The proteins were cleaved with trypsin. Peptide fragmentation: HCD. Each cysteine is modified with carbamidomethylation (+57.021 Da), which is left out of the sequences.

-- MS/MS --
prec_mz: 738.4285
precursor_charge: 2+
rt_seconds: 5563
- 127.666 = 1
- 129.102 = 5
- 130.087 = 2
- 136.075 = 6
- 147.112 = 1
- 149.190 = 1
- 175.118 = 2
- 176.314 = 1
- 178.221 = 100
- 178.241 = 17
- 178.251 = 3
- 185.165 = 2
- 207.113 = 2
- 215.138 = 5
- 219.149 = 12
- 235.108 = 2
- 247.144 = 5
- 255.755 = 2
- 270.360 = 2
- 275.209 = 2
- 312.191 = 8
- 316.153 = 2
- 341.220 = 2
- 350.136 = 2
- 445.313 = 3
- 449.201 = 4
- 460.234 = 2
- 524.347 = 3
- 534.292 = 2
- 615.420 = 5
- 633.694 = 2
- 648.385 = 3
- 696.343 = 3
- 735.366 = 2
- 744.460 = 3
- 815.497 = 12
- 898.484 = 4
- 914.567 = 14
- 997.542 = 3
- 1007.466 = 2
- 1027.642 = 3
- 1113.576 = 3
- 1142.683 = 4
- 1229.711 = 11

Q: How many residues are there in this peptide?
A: Its length is 14 residues.

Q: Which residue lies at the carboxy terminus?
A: Lysine, symbol K.

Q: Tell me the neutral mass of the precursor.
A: 1474.842 Da, which is the difference m/z − 1.00728 multiplied by 2.

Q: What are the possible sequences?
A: VFSDIVAEGLGIKK
Confidence: firm, 99%

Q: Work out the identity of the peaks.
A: 129.102 y1-H2O | 130.087 y1-NH3 | 147.112 y1 | 219.149 a2 | 247.144 b2 | 275.209 y2 | 316.153 int(SDI) | 341.220 int(GLGI) | 350.136 int(FSD) | 445.313 y4 | 449.201 b4 | 615.420 y6 | 744.460 y7 | 815.497 y8 | 914.567 y9 | 1027.642 y10 | 1142.683 y11 | 1229.711 y12